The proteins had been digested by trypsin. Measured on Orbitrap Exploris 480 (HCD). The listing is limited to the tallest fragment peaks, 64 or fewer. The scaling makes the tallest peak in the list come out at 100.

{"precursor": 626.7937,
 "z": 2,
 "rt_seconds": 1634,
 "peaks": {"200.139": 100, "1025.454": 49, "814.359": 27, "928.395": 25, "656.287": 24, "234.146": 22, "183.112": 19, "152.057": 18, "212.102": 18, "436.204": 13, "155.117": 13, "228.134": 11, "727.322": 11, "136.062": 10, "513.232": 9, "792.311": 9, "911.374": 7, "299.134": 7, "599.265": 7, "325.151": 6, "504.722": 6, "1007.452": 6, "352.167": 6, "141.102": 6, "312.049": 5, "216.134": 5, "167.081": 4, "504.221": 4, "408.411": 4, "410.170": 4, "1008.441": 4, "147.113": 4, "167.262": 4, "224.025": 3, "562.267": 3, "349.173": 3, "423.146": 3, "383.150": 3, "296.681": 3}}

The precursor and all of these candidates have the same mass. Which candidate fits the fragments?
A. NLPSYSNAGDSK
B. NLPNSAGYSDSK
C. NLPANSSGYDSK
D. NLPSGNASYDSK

Pick B, NLPNSAGYSDSK. Matched ions (b and y): 7 for A, 12 for B, 8 for C and 8 for D.

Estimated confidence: 99%
Ion assignments:
147.11 → y1
234.15 → y2
349.17 → y3
436.20 → y4
599.27 → y5
656.29 → y6
727.32 → y7
814.36 → y8
928.40 → y9
1025.45 → y10
513.23 → y10++
228.13 → b2
216.13 → y2-H2O
911.37 → y9-NH3
1007.45 → y10-H2O
1008.44 → y10-NH3
504.22 → y10-H2O++
504.72 → y10-NH3++
200.14 → a2
212.10 → internal-PN
299.13 → internal-PNS